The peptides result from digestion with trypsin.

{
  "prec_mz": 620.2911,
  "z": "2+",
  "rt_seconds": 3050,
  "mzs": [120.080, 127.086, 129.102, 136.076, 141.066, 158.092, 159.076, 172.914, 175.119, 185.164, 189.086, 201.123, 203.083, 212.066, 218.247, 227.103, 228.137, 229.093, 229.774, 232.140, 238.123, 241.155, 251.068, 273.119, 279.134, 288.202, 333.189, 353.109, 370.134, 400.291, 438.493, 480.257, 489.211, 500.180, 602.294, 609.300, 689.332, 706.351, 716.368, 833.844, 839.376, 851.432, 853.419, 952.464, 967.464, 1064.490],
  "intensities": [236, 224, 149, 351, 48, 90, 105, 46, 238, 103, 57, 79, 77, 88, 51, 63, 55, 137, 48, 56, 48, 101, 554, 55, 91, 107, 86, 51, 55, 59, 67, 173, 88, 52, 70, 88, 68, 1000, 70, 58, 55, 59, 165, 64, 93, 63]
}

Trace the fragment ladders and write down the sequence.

Precursor (2+) at m/z 620.2911: neutral mass 1238.568 Da.

y series | from C-terminus | start H2O + H+ (19.018):
y1 175.119: +156.101 = R
y2 232.140: +57.021 = G
y3 333.189: +101.049 = T
y4 480.257: +147.068 = F
y5 609.300: +129.043 = E
y6 706.351: +97.051 = P
y7 853.419: +147.068 = F
y8 967.464: +114.045 = N
Step from the last y ion to MH+: 272.11 = a gap that this step does not resolve

b-ion series, N-terminus onward, starting at 1.007 (a proton):
b2 159.076: +158.069 = a gap consistent with A + S, or G + T
b3 273.119: +114.043 = N

So far the sequence reads [158.069 Da]NNFPEFTGR, with masses in place of the unread parts.

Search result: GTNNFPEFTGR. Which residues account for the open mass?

GT accounts for the 158.069 gap (calc. 158.069).
Total: 1238.568 Da calculated, 1238.568 Da from the precursor.

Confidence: confident, 99%
Fragment annotation: Imm-F at 120.08, b2-H2O at 141.07, y1-NH3 at 158.09, b2 at 159.08, y1 at 175.12, int. PE at 227.10, int. NN at 229.09, y2 at 232.14, b3 at 273.12, y3 at 333.19, b4-NH3 at 370.13, y4 at 480.26, y5 at 609.30, y6-NH3 at 689.33, y6 at 706.35, y7 at 853.42, y8 at 967.46